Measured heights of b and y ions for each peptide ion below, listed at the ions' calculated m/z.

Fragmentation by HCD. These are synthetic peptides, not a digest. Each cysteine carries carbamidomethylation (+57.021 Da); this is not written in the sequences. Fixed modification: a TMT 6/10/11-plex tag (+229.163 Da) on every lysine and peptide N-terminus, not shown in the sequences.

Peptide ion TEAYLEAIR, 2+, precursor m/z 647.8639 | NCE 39
175.119: 999 y1
288.203: 80 y2
331.218: 200 b1
359.240: 579 y3
460.260: 330 b2
488.283: 50 y4
531.298: 420 b3
601.367: 80 y5
694.361: 839 b4
764.430: 100 y6
807.445: 430 b5
835.467: 270 y7
936.488: 549 b6
964.510: 200 y8
1007.525: 330 b7
1120.609: 110 b8

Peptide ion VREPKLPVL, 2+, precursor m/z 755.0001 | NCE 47
132.102: 55 y1
231.170: 736 y2
328.223: 250 y3
329.239: 846 b1
441.307: 83 y4
485.340: 999 b2
512.834: 222 y7++
534.850: 805 b5++
590.884: 97 y8++
591.392: 389 b6++
614.382: 541 b3
639.919: 111 b7++
711.435: 555 b4
1024.660: 125 y7

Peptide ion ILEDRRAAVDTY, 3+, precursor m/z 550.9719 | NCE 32
182.081: 363 y1
283.129: 182 y2
343.254: 136 b1
428.758: 45 b5++
456.338: 136 b2
476.254: 999 y8++
506.809: 91 b6++
533.767: 908 y9++
577.846: 45 b8++
585.381: 818 b3
627.380: 91 b9++
684.893: 318 b10++
700.408: 954 b4
735.417: 91 b11++

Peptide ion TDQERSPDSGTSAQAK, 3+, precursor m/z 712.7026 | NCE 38
331.218: 60 b1
376.276: 300 y1
430.227: 220 b5++
446.245: 440 b2
447.313: 380 y2
473.743: 100 b6++
522.270: 10 b7++
574.303: 60 b3
575.371: 220 y3
579.783: 999 b8++
595.814: 20 y10++
623.299: 40 b9++
646.409: 150 y4
651.810: 40 b10++
702.334: 60 b11++
703.346: 150 b4
717.381: 110 y12++
733.441: 150 y5
745.850: 80 b12++
781.368: 80 b13++
834.488: 40 y6
845.398: 150 b14++
845.932: 310 y14++
880.916: 60 b15++
891.510: 60 y7
903.445: 50 y15++
978.542: 290 y8
1158.559: 40 b8
1190.621: 50 y10
1277.653: 30 y11

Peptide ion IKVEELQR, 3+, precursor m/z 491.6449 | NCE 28
175.119: 999 y1
303.178: 30 y2
343.254: 120 b1
350.760: 180 b2++
400.294: 230 b3++
416.262: 310 y3
464.815: 390 b4++
529.337: 569 b5++
565.840: 120 y7++
585.879: 250 b6++
649.908: 310 b7++
773.415: 30 y6

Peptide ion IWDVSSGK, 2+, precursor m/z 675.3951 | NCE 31
343.254: 749 b1
376.276: 80 y1
433.297: 130 y2
520.329: 160 y3
529.334: 190 b2
607.361: 450 y4
644.361: 999 b3
706.430: 849 y5
743.429: 250 b4
821.457: 280 y6
830.461: 90 b5
917.493: 50 b6
974.514: 30 b7
1007.536: 789 y7

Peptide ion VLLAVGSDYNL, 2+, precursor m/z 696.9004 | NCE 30
132.102: 30 y1
246.145: 250 y2
329.239: 100 b1
409.208: 20 y3
442.323: 150 b2
555.407: 320 b3
626.444: 999 b4
725.512: 779 b5
782.534: 230 b6
869.566: 150 b7
984.593: 859 b8
1147.656: 160 b9
1261.699: 20 b10

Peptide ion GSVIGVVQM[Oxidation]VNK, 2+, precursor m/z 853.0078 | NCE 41
287.192: 180 b1
374.224: 759 b2
376.276: 360 y1
473.292: 969 b3
490.319: 390 y2
586.376: 519 b4
589.387: 200 y3
643.398: 999 b5
742.466: 689 b6
841.534: 360 b7
864.481: 20 y5
969.593: 230 b8

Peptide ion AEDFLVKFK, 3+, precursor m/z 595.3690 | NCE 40
301.207: 190 b1
376.276: 410 y1
430.250: 200 b2
440.805: 140 y3++
490.339: 140 y4++
523.344: 460 y2
545.277: 999 b3
546.881: 80 y5++
620.415: 380 y6++
631.381: 190 b7++
677.929: 70 y7++
692.345: 440 b4
704.916: 50 b8++
742.450: 90 y8++
805.429: 549 b5
880.602: 200 y3
904.498: 320 b6
979.670: 120 y4
1092.755: 50 y5
1239.823: 20 y6

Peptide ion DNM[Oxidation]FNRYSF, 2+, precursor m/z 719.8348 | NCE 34
166.086: 292 y1
253.118: 402 y2
345.197: 999 b1
416.182: 61 y3
459.240: 390 b2
512.248: 171 b6++
572.283: 85 y4
593.779: 37 b7++
606.275: 207 b3
637.295: 110 b8++
686.326: 122 y5
753.344: 85 b4
833.394: 134 y6
867.387: 37 b5
980.429: 12 y7
1094.472: 49 y8

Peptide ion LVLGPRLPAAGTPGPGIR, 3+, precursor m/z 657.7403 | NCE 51
173.116: 10 y3++
175.119: 599 y1
288.203: 60 y2
343.254: 999 b1
345.224: 20 y3
433.295: 140 b6++
442.323: 939 b2
489.837: 20 b7++
499.299: 60 y5
538.363: 20 b8++
555.407: 420 b3
573.882: 80 b9++
596.352: 260 y6
609.400: 30 b10++
612.428: 360 b4
637.911: 70 b11++
709.481: 20 b5
754.421: 50 y8
825.458: 80 y9
896.495: 50 y10
993.548: 150 y11
1106.632: 20 y12

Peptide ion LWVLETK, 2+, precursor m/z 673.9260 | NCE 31
343.254: 999 b1
376.276: 150 y1
477.323: 360 y2
529.334: 500 b2
606.366: 360 y3
628.402: 420 b3
719.450: 430 y4
741.486: 170 b4
818.518: 180 y5
870.529: 370 b5
1004.598: 649 y6

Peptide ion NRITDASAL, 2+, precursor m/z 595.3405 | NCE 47
132.102: 280 y1
203.139: 130 y2
344.213: 90 b1
357.727: 60 b4++
415.240: 999 b5++
450.759: 140 b6++
494.275: 130 b7++
500.314: 70 b2
529.793: 30 b8++
714.446: 20 b4
829.473: 250 b5
900.510: 40 b6
987.542: 30 b7